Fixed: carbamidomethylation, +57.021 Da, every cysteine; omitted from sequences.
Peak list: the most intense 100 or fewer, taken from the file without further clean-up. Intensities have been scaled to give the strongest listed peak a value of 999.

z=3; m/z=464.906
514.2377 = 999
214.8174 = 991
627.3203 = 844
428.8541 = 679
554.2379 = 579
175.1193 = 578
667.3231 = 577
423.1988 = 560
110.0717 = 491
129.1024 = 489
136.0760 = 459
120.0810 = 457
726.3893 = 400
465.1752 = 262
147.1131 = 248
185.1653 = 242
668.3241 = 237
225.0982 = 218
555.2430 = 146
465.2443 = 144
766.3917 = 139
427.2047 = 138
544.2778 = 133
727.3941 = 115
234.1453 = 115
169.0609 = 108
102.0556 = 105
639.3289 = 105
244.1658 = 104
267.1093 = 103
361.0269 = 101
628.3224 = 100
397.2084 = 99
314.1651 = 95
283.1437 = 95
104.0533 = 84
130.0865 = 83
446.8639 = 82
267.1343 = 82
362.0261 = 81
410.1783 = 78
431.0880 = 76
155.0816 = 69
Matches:
- HEGVMIVISHDR: secure
Explained intensity: 56%
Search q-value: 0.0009
Labelled peaks: imm E = 102.0556; imm M = 104.0533; imm H = 110.0717; y1 = 175.1193; int SH = 225.0982; b2 = 267.1093; y5(2+) = 314.1651; y3-NH3 = 410.1783; b4 = 423.1988; y3 = 427.2047; y4 = 514.2377; b5 = 554.2379; b5+i = 555.2430; y5 = 627.3203; y5+i = 628.3224; a6 = 639.3289; b6 = 667.3231; b6+i = 668.3241; y6 = 726.3893; y6+i = 727.3941; b7 = 766.3917

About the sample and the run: Sample details: organism: microbial mat metagenome (Epsilon- and Gammaproteobacteria); material: filamentous microbial biofilm; setting: shallow-water marine gas vent, about 3 m depth; extract: total protein, Laemmli buffer and urea, in-gel trypsin digest; method: label-free nanoLC-MS/MS, C18, Q Exactive HF, data-dependent acquisition. The digest was prepared with trypsin.